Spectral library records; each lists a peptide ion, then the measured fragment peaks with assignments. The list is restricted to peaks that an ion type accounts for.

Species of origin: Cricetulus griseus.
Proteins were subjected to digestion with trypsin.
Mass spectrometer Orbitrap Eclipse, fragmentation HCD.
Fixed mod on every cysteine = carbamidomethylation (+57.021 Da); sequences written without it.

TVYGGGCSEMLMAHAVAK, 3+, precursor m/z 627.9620
1187.596,0.129 y(11);1100.563,0.079 y(10);971.521,0.154 y(9);841.382,0.560 y(16)^2;840.479,0.157 y(8)
832.877,0.046 y(16)-H2O^2 isotope;832.376,0.036 y(16)-H2O^2;759.849,0.303 y(15)^2;731.339,0.135 y(14)^2;727.395,0.216 y(7)
702.828,0.047 y(13)^2;674.318,0.036 y(12)^2;596.354,0.144 y(6);561.257,0.038 y(16)^3;525.316,0.105 y(5)
388.257,0.088 y(4);332.103,0.024 int. GGGC;317.219,0.056 y(3);221.093,0.048 int. YG;218.150,0.111 y(2)
201.124,0.297 b(2);173.129,1.000 a(2)
How sure: very high

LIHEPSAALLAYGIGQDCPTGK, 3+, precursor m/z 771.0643
1336.727,0.188 b(13);1279.706,0.075 b(12);1266.580,0.192 y(12);1195.543,0.393 y(11);1116.643,0.405 b(11)
1091.030,0.069 y(21)-NH3^2;1045.605,0.225 b(10);1032.479,0.678 y(10);975.458,0.224 y(9);932.521,0.725 b(9)
862.373,1.000 y(8);819.437,0.396 b(8);805.352,0.134 y(7);788.326,0.066 y(7)-NH3;677.293,0.179 y(6)
598.275,0.093 y(11)^2;562.266,0.227 y(5);558.825,0.138 b(11)^2;523.307,0.246 b(10)^2;493.277,0.122 b(4)
466.764,0.301 b(9)^2;410.222,0.106 b(8)^2;402.235,0.314 y(4);204.134,0.088 y(2)
How sure: very high

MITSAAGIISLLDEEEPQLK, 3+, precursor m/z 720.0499
1413.749,0.094 y(12);1300.663,0.230 y(11);1214.631,0.079 y(10) isotope;1213.633,0.078 y(10);1100.548,0.545 y(9)
987.464,1.000 y(8);927.497,0.241 b(10)-H2O;872.436,0.302 y(7);858.476,0.077 b(9);745.392,0.286 b(8)
743.394,0.239 y(6);727.381,0.159 b(8)-H2O;632.308,0.239 b(7);614.352,0.241 y(5);614.297,0.127 b(7)-H2O
596.342,0.114 y(5)-H2O;485.309,0.800 y(4);339.204,0.096 int. PQL;260.197,0.076 y(2);245.132,0.277 b(2)
245.077,0.083 int. DE;229.119,0.081 int. LD;226.119,0.148 int. PQ;217.137,0.569 a(2);201.124,0.117 int. IS
183.113,0.085 int. IS-H2O
How sure: very high